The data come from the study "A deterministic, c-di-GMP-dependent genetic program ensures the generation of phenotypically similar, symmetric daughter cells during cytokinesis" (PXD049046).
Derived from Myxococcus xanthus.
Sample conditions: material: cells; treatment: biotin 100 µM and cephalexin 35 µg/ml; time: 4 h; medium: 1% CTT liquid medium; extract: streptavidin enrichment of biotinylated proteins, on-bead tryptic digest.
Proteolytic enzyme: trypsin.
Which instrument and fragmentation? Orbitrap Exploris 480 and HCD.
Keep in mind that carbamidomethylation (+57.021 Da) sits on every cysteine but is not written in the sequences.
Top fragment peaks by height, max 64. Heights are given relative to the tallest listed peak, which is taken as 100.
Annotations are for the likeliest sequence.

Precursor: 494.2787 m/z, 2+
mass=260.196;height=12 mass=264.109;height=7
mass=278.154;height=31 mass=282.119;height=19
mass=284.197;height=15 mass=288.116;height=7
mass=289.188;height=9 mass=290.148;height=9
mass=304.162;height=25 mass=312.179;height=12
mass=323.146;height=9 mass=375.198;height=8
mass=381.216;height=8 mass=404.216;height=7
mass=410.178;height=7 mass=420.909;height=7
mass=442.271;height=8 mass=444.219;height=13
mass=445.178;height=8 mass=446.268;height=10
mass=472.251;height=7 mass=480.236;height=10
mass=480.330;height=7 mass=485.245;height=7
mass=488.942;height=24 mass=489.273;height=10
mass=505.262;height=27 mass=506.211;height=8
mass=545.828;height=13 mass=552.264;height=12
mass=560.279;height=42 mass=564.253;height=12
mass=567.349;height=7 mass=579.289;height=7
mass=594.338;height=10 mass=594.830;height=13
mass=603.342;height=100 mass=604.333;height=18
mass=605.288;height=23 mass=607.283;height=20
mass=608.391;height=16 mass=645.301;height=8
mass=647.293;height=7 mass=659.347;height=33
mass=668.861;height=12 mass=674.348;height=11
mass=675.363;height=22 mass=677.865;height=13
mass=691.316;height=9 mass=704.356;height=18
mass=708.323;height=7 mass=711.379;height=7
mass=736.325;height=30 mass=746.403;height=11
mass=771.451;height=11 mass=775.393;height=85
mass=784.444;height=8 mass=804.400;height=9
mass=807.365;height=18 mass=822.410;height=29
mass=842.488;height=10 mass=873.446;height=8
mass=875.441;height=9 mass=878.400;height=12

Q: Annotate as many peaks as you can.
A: y2+ at 304.162, y5+ at 605.288, y6+ at 704.356, y7+ at 775.393, b3+ at 284.197

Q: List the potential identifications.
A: VIAVVSDER (0.99)